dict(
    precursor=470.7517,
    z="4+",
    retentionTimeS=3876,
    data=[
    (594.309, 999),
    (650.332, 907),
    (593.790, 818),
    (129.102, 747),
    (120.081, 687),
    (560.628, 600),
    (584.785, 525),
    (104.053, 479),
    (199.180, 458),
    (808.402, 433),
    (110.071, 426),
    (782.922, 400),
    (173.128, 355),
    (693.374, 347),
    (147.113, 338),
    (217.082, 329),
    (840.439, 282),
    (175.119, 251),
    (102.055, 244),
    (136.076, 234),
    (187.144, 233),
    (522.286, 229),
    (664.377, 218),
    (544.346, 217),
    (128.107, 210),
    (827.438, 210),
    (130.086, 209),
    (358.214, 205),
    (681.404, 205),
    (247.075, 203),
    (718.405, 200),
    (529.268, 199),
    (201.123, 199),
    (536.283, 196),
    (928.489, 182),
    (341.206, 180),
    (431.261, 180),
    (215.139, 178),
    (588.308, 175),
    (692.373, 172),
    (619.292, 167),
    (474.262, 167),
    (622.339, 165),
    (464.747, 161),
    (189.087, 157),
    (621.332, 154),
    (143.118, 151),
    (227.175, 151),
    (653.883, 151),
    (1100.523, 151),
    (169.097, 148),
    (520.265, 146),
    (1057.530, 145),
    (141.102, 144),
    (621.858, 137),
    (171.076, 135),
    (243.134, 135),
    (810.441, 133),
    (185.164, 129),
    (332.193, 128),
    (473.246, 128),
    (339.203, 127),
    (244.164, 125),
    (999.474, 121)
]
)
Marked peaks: 147.113 is y1+ +K | 332.193 is y3+ +NA | 431.261 is y4+ +V | 544.346 is y5+ +L | 681.404 is y6+ +H | 341.206 is y6++ | 810.441 is y7+ +E | 653.883 is y11++ | 718.405 is y12++ +E | 782.922 is y13++ +E | 522.286 is y13+++ | 840.439 is y14++ +D | 560.628 is y14+++ | 594.309 is y15+++ +T | 201.123 is b2+ +VT | 129.102 is y1-H2O+ | 130.086 is y1-NH3+ | 664.377 is y6-NH3+ | 173.128 is a2+ | 102.055 is Imm-E | 110.071 is Imm-H
Best hit: VTDEEIRQVEHLVNAK (very high, 99%)
Error: -1.2 ppm
Bond coverage: 11 of 15
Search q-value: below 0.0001
Probable second peptide in the scan: LLEETYKDFVR (3+, m/z 471.59): 175.119 is y1+ | 227.175 is b2+ | 536.283 is y4+ | 827.438 is y6+ | 928.489 is y7+ | 1057.530 is y8+

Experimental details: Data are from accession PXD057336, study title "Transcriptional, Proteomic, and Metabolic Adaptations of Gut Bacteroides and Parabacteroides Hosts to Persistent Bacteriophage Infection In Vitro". Proteolytic enzyme: trypsin. Run on Orbitrap Exploris 480, fragmented with HCD.